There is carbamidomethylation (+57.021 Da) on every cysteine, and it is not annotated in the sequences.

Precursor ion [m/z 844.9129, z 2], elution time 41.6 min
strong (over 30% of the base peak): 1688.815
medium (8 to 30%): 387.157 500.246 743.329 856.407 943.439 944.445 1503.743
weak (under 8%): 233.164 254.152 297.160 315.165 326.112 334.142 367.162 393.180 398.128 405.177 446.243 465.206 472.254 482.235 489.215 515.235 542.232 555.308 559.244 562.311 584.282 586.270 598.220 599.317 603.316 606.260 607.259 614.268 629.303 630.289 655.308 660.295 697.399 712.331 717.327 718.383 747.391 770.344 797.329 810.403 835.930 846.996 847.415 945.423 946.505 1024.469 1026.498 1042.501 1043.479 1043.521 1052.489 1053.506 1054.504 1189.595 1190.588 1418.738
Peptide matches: {"ANSNIFVSIHCNANK": "99%"}
Formula: C71H113N23O23S; Monoisotopic mass: 1687.8100 Da; Share of listed intensity explained: 59%; Backbone bonds with an ion: 9 of 14; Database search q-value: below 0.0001; Neutral mass: 1687.811 Da; Order taken from the database: A1-N2, S3-N4, N12-K15
Explained peaks:
* 315.165 = y(3)-NH3
* 387.157 = b(4)
* 446.243 = y(4)
* 472.254 = a(5)
* 482.235 = b(5)-H2O
* 500.246 = b(5)
* 606.260 = y(5)
* 629.303 = b(6)-H2O
* 630.289 = b(6)-NH3
* 743.329 = y(6)
* 856.407 = y(7)
* 943.439 = y(8)
* 946.505 = b(9)
* 1042.501 = y(9)
* 1189.595 = y(10)
* 1503.743 = y(13)
* 1688.815 = prec

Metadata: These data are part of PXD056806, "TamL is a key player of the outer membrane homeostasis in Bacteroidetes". The sample was sourced from Flavobacterium johnsoniae. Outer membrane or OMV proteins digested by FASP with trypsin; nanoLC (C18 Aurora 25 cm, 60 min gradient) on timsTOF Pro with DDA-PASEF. Experimental condition: medium: CYE medium. Proteins were subjected to digestion with trypsin. These spectra were measured on timsTOF Pro.